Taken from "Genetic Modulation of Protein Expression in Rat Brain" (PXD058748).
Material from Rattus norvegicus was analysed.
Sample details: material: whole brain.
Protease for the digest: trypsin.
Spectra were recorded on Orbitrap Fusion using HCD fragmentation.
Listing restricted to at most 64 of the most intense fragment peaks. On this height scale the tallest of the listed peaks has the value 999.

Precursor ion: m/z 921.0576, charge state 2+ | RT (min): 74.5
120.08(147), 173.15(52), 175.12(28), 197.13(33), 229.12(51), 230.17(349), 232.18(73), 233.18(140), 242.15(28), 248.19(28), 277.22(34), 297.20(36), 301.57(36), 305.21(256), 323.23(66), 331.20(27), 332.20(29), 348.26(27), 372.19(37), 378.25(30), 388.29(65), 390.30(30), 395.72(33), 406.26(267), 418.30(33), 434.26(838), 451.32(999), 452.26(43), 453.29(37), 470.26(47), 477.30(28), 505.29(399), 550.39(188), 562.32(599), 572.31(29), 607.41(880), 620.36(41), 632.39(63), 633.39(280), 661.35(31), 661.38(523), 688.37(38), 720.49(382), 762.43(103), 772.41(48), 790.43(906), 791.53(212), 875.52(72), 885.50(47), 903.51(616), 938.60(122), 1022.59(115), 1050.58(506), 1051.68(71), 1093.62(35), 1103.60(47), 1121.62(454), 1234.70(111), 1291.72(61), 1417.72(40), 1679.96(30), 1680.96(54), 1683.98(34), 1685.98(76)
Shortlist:
- (+304.21)-EAGVELFAIGVK(+304.21) (0.99)
Modified residues: a TMTpro tag on the N-terminus and a TMTpro tag on K12
Precursor error: +2.8 ppm
Cleavages seen: 11 of 11
Neutral mass: 1840.101 Da
Fragment matches: 451.32 (y1+), 550.39 (y2+), 607.41 (y3+), 720.49 (y4+), 791.53 (y5+), 938.60 (y6+), 1051.68 (y7+), 434.26 (b1+), 505.29 (b2+), 562.32 (b3+), 661.38 (b4+), 790.43 (b5+), 903.51 (b6+), 1050.58 (b7+), 1121.62 (b8+), 1234.70 (b9+), 1291.72 (b10+), 772.41 (b5-H2O+), 885.50 (b6-H2O+), 1103.60 (b8-H2O+), 406.26 (a1+), 477.30 (a2+), 633.39 (a4+), 762.43 (a5+), 875.52 (a6+), 1022.59 (a7+), 1093.62 (a8+), 229.12 (VE internal), 242.15 (AIG internal), 332.20 (LFA internal), 120.08 (imm(F)), 305.21 (whole tag)